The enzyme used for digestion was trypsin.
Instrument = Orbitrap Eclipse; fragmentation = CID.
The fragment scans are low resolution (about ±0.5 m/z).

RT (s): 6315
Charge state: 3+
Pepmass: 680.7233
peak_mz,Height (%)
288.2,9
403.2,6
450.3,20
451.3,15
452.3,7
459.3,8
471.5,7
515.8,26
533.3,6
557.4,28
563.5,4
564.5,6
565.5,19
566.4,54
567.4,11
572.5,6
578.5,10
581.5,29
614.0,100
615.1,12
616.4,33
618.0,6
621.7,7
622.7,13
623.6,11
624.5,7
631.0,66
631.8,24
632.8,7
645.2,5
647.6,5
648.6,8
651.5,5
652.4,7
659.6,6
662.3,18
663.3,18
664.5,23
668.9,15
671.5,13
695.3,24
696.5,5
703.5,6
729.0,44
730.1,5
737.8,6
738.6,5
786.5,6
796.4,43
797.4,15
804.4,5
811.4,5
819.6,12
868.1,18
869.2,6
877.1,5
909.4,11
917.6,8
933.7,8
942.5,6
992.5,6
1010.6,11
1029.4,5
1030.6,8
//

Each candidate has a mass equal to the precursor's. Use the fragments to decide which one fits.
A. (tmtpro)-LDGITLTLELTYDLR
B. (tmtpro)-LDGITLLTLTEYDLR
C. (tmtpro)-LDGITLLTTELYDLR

B - (tmtpro)-LDGITLLTLTEYDLR.

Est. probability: 99%
Ion assignments:
b9-H2O(2+)	614.0
y4 or b8(2+)	566.4
b11-H2O(2+)	729.0
y6	796.4
b8-H2O(2+)	557.4
b7(2+)	515.8
y5	695.3
b10-H2O(2+)	664.5
b13-H2O(2+)	868.1
y6 M+1	797.4
b12(2+)	819.6
y7	909.4
y8	1010.6
y2	288.2
b7	1030.6
b14(2+)	933.7
b6	917.6
b4	703.5
y3	403.2
b5-H2O	786.5
b2	533.3
b13(2+)	877.1
b5	804.4
y5 M+1	696.5